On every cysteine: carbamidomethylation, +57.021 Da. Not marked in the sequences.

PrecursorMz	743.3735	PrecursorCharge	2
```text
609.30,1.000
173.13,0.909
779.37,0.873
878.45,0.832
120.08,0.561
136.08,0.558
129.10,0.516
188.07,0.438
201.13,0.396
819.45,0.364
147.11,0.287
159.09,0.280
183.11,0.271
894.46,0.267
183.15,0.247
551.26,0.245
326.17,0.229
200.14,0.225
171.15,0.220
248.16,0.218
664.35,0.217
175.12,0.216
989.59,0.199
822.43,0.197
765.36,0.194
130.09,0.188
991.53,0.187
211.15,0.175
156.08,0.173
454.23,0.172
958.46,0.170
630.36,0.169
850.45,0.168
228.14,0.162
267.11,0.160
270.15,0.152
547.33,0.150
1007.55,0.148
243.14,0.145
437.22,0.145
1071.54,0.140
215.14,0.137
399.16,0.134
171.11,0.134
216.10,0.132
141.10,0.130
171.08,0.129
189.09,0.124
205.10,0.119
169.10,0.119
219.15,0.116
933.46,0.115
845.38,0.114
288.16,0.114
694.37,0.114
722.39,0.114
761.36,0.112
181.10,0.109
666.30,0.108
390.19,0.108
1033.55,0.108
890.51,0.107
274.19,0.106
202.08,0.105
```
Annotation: 147.11 y1 +K | 248.16 y2 +T | 547.33 y4 +WI | 694.37 y5 +M(ox) | 201.13 b2 +SL | 288.16 b3 +S | 129.10 y1-18 | 130.09 y1-17 | 630.36 y5-64 | 933.46 y7-17 | 1033.55 y8-64 | 183.11 b2-18 | 270.15 b3-18 | 173.13 a2 | 120.08 imm F | 159.09 imm W
Top hit: SLSTFQQM(ox)WITK, 99%
Chemical formula: C67H104N16O20S | Theoretical neutral mass: 1484.7334 Da | Mass error: -0.6 ppm | Intensity explained: 30% | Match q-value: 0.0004 | Protein: Actin, alpha skeletal muscle (ACTA1, P68133) | Residues: 350-361 | Termini: one end was not made by the enzyme | Stretches of unproven order: S1-L2, T4-Q7, W9-I10

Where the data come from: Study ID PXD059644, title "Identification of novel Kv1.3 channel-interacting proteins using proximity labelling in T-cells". Organism: Homo sapiens. The sample: strain: Jurkat clone E6-1; material: cells; medium: RPMI-1640 with 10% FBS. Enzyme used for proteolysis: trypsin. These spectra were measured on Q Exactive. Processing: isotope clusters collapsed and converted to charge 1; other peaks left as measured.